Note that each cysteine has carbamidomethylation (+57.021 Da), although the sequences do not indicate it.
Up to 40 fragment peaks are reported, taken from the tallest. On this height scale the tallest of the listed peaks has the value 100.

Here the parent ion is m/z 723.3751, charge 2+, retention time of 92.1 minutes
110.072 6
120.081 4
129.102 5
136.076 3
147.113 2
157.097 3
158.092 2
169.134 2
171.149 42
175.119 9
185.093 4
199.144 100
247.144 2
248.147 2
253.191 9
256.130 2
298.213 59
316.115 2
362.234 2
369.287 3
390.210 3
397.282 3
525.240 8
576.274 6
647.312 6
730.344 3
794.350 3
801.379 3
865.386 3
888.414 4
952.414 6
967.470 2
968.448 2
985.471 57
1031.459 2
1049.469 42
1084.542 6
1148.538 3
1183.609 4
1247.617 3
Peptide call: VVVVPSAM[+15.9949]AGETNR
Probability: 0.99
Modified residues: oxidation on M8; Formula: C60H104N18O21S; Calculated monoisotopic mass: 1444.7344 Da; Error: +0.9 ppm; Cleavages seen: 10 of 13; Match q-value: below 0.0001; Source protein: Aspartokinase (L490_1512, A0ABR4R9W2); Residues: 45-58; Taxon: Bordetella bronchiseptica; Neutral mass: 1444.736 Da; Order not shown by the fragments: G10-E11, T12-N13
Matched peaks: b2 = 199.144; b3 = 298.213; y10-CH4SO = 985.471; y10 = 1049.469; a2 = 171.149; y1 = 175.119; y10 2+ = 525.240; y6 = 647.312; y11-CH4SO = 1084.542; y9 = 952.414; y5 = 576.274; int PS = 185.093; y12-CH4SO = 1183.609; y9-CH4SO = 888.414; y3 = 390.210; a4 = 369.287; y11 = 1148.538; y8 = 865.386; int PS-CO = 157.097; y12 = 1247.617; y7 = 794.350; b4 = 397.282; y1-NH3 = 158.092; y10-H2O = 1031.459; int PSA = 256.130

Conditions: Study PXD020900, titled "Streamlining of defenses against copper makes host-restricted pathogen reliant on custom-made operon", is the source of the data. The sample is from Bordetella bronchiseptica. Sample conditions: material: cells; medium: Stainer-Scholte medium. Peptides were produced with trypsin as the protease. The measurements were made on Q Exactive.